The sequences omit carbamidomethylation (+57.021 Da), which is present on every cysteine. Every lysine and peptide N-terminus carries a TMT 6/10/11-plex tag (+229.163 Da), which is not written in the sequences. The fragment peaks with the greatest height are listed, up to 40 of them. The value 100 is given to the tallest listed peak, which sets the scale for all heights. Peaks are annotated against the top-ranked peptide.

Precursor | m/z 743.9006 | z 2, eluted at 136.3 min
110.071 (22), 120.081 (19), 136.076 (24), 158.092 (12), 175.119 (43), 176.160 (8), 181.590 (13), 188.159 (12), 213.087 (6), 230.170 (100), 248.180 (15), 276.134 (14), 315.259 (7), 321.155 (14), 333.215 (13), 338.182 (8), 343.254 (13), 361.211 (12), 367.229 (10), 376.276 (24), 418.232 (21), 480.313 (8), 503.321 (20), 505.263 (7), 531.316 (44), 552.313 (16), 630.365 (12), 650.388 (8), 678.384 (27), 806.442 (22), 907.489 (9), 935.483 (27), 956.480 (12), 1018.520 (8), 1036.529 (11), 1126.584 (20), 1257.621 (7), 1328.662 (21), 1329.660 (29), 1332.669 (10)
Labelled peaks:
| m/z | ion |
|---|---|
| 175.12 | y1 |
| 338.18 | y2 |
| 552.31 | y4 |
| 956.48 | y7 |
| 1126.58 | y9 |
| 361.21 | b1 |
| 418.23 | b2 |
| 531.32 | b3 |
| 678.38 | b4 |
| 806.44 | b5 |
| 935.48 | b6 |
| 1036.53 | b7 |
| 158.09 | y1-NH3 |
| 321.16 | y2-NH3 |
| 1018.52 | b7-H2O |
| 333.22 | a1 |
| 503.32 | a3 |
| 650.39 | a4 |
| 907.49 | a6 |
| 276.13 | internal FQ |
| 120.08 | imm F |
| 136.08 | imm Y |
| 230.17 | cleaved tag |
Call: MGIFQETLYR [confident, 99%]
Modified residues: only the fixed ones
Chemical formula: C65[13C]4H108N15[15N]O18S
Error: +0.9 ppm
Order not shown by the fragments: none

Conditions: The specimen is from Sus scrofa domesticus. The peptides come from proteins digested with trypsin. The spectra come from Orbitrap Fusion Lumos, and fragmentation was by HCD.